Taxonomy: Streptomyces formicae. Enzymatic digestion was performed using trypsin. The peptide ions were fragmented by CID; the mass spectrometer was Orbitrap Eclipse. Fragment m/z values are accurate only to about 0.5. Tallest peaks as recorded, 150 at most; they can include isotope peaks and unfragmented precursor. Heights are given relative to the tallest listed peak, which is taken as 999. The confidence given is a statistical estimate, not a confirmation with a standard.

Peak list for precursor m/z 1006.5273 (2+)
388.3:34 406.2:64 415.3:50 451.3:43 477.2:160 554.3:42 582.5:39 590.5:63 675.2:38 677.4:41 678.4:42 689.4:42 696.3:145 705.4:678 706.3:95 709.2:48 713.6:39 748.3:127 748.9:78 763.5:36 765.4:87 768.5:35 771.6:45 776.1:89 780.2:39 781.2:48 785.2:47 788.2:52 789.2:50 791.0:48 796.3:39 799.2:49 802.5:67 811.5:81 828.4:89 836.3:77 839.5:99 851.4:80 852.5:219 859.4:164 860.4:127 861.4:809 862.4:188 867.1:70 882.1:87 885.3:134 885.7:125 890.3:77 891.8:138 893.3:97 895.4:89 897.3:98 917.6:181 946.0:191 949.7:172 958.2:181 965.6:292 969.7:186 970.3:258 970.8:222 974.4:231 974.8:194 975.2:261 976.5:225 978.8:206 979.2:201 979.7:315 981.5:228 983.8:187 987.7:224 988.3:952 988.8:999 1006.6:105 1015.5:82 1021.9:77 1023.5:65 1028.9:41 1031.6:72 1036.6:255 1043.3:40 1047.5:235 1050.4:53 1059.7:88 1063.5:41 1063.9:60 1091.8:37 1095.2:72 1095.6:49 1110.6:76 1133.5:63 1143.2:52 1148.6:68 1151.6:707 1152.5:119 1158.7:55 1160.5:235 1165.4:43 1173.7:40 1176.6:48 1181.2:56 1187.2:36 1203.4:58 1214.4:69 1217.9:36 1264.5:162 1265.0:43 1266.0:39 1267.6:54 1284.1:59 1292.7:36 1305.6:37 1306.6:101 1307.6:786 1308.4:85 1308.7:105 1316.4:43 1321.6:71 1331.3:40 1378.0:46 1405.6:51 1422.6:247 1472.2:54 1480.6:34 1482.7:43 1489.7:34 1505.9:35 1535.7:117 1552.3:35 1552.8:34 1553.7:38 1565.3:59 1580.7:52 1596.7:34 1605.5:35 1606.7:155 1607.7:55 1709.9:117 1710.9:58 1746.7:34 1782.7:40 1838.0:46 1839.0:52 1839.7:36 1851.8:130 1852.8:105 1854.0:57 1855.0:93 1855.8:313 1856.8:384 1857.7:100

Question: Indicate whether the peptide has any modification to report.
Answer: Yes, the following: a TMTpro tag on the N-terminus and carbamidomethylation on C11.

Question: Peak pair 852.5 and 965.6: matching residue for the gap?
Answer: A residue mass of 113.1, that of leucine or isoleucine (L/I), matches the observed gap of 113.1.

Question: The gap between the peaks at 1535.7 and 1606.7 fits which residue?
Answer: The two peaks differ by 71.0; this matches alanine (A), residue mass 71.0.

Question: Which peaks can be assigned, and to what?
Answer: 406.2 b1, 477.2 b2, 677.4 a4, 705.4 b4, 706.3 b4 isotope, 748.3 y6, 852.5 b5, 861.4 y7, 862.4 y7 isotope, 965.6 b6, 976.5 y8, 1036.6 b7, 1047.5 y9, 1151.6 b8, 1152.5 b8 isotope, 1160.5 y10, 1264.5 b9, 1307.6 y11, 1405.6 y12-17, 1422.6 y12, 1535.7 y13, 1552.8 a12, 1580.7 b12, 1606.7 y14, 1607.7 y14 isotope, 1709.9 b13, 1710.9 b13 isotope, 1838.0 b14, 1839.0 b14 isotope

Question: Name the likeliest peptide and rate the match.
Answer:
1. (+304.21)-TALDFLADIGC(+57.02)VEQR: 99%

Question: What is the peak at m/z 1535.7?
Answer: The ion y13 gives the peak at m/z 1535.7; it corresponds to the last 13 residues (LDFLADIGCVEQR), charge 1+.

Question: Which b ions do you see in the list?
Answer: b1, b2, b4, b5, b6, b7, b8, b9, b12, b13 and b14.

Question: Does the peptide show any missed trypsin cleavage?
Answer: Zero missed sites.

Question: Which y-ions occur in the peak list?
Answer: y6, y7, y8, y9, y10, y11, y12, y13 and y14.